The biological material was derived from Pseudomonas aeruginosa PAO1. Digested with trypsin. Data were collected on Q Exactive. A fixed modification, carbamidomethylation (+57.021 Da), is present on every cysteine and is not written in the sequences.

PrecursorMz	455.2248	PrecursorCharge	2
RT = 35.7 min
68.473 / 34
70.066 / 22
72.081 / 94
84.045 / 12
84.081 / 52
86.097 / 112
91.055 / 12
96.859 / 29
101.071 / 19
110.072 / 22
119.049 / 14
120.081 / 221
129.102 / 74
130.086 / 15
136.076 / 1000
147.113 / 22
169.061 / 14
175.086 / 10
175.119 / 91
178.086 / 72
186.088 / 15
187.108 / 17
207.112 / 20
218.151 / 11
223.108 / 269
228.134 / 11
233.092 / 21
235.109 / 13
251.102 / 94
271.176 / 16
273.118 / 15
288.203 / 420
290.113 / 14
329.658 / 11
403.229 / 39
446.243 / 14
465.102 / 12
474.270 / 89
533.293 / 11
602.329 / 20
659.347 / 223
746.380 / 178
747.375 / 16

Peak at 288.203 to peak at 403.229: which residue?
Observed 115.026, residue mass 115.027, matched to aspartate (D).

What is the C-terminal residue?
R (arginine).

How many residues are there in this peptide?
Residues: 8.

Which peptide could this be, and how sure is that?
YSGQADIR, almost certain

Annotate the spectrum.
136.076: imm(Y); 288.203: y2; 223.108: a2; 659.347: y6; 746.380: y7; 86.097: imm(L/I); 251.102: b2; 175.119: y1; 474.270: y4; 403.229: y3; 233.092: b2-H2O; 602.329: y5; 101.071: imm(Q); 271.176: y2-NH3; 186.088: internal-GQ; 273.118: internal-SGQ; 290.113: b3-H2O; 84.045: imm(Q-NH3)

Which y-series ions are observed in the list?
y1, y2, y3, y4, y5, y6 and y7.